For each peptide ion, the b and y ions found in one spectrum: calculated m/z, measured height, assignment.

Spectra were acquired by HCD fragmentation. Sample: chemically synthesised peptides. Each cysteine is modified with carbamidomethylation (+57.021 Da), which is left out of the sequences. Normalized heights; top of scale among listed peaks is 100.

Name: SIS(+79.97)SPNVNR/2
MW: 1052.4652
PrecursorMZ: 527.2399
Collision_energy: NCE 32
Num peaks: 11
175.12 11 y1
201.12 24 b2
289.16 9 y2
300.17 14 y5²⁺
343.68 2 y6²⁺
368.12 5 b3
388.23 5 y3
502.27 13 y4
599.33 100 y5
686.36 29 y6
853.36 28 y7

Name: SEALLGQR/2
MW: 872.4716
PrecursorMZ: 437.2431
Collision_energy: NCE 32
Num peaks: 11
175.12 13 y1
217.08 76 b2
237.15 1 y4²⁺
288.12 50 b3
303.18 3 y2
360.20 54 y3
401.20 4 b4
473.28 76 y4
586.37 43 y5
657.40 100 y6
786.45 2 y7

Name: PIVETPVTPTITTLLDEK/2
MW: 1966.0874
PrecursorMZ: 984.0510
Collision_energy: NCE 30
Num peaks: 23
147.11 4 y1
211.14 95 b2
276.16 10 y2
310.21 52 b3
391.18 6 y3
439.26 46 b4
504.27 9 y4
540.30 54 b5
565.82 4 y10²⁺
637.36 4 b6
714.40 11 y13²⁺
718.40 13 y6
736.42 4 b7
764.93 9 y14²⁺
819.45 17 y7
837.47 4 b8
1130.63 55 y10
1231.68 25 y11
1330.75 4 y12
1427.80 100 y13
1528.85 21 y14
1657.89 10 y15
1756.96 8 y16

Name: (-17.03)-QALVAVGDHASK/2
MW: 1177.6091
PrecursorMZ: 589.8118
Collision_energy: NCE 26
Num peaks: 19
147.11 5 y1
234.14 6 y2
296.16 18 b3
305.18 3 y3
357.18 2 y7²⁺
392.70 11 y8²⁺
395.23 60 b4
442.24 25 y4
466.27 54 b5
498.78 5 y10²⁺
557.27 4 y5
565.33 6 b6
614.29 74 y6
713.36 52 y7
784.39 100 y8
874.44 3 b9
883.46 10 y9
945.48 3 b10
1032.51 2 b11